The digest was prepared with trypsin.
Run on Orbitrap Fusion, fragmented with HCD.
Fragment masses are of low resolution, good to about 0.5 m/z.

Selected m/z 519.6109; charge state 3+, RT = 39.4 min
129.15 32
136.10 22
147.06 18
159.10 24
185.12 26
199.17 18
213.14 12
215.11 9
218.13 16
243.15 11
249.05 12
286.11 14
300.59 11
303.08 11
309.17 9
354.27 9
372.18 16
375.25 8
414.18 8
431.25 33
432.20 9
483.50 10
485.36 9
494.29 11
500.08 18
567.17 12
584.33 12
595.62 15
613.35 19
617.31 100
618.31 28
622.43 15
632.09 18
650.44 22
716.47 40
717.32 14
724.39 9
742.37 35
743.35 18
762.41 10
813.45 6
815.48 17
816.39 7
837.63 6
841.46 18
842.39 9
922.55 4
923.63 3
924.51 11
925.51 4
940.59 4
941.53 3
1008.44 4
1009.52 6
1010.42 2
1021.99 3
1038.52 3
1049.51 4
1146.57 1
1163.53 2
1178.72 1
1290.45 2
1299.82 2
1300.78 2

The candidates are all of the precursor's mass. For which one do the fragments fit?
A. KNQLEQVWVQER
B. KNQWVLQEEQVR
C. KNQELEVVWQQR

C - KNQELEVVWQQR. The counts of b and y ions that match are 5 for A, 1 for B and 13 for C.

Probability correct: 99%
Explained peaks: {"y2": 303.08, "y3": 431.25, "y4": 617.31, "y4++": 309.17, "y5": 716.47, "y6": 815.48, "b2": 243.15, "b5": 613.35, "b6": 742.37, "b6++": 372.18, "b7": 841.46, "b8": 940.59, "y2-NH3": 286.11, "y3-NH3": 414.18, "b3-NH3": 354.27, "b6-H2O": 724.39, "b8-H2O": 922.55, "a2": 215.11, "a7": 813.45, "immonium W": 159.10, "y3 isotope": 432.20, "y4 isotope": 618.31, "y5 isotope": 717.32, "b6 isotope": 743.35, "y6 isotope": 816.39, "b7 isotope": 842.39, "b8 isotope": 941.53}